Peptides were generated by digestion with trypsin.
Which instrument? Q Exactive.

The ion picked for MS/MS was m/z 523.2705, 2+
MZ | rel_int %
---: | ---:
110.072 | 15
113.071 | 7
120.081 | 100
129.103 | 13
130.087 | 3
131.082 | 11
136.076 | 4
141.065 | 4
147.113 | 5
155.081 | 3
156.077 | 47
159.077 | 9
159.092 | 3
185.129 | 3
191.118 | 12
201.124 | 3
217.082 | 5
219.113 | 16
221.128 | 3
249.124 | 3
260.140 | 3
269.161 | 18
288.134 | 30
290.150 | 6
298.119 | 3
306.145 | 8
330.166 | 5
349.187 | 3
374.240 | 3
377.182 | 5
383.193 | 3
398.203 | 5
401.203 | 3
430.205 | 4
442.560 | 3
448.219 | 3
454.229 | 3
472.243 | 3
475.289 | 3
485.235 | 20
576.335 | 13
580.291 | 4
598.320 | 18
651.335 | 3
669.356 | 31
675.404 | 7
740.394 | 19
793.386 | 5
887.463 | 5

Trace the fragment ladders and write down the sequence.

Precursor (2+) at m/z 523.2705: neutral mass 1044.526 Da.

y ions: C-terminus first, starting mass water plus a proton (19.018):
y1 156.077: +137.059 = H
y2 269.161: +113.084 = L/I
y3 398.203: +129.042 = E
y4 485.235: +87.032 = S
y5 598.320: +113.085 = L/I
y6 669.356: +71.036 = A
y7 740.394: +71.038 = A
y8 887.463: +147.069 = F
End of the y ladder to MH+: 158.07 = a gap, perhaps A + S, or G + T

The b ions, taken from the N-terminus, build up from a proton (1.007):
b2 159.077: +158.070 = a gap, perhaps A + S, or G + T
b3 306.145: +147.068 = F
b4 377.182: +71.037 = A
b5 448.219: +71.037 = A

Putting the steps together: <158.070>FAALSELH. This is not a full sequence. L is written for L/I.

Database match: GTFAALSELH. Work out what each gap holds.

GT accounts for the 158.070 gap (calc. 158.069).
Calculated mass 1044.524 Da; observed 1044.526 Da.

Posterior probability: 99%
Labelled peaks:
156.08,y(1)+
269.16,y(2)+
398.20,y(3)+
485.24,y(4)+
598.32,y(5)+
669.36,y(6)+
740.39,y(7)+
887.46,y(8)+
159.08,b(2)+
306.15,b(3)+
377.18,b(4)+
448.22,b(5)+
141.07,b(2)-H2O+
288.13,b(3)-H2O+
430.21,b(5)-H2O+
131.08,a(2)+
349.19,a(4)+
185.13,int AL
191.12,int FA-CO
201.12,int LS
217.08,int SE
219.11,int FA
221.13,int TF-CO
249.12,int TF
290.15,int FAA
330.17,int LSE
401.20,int ALSE
110.07,immonium H
120.08,immonium F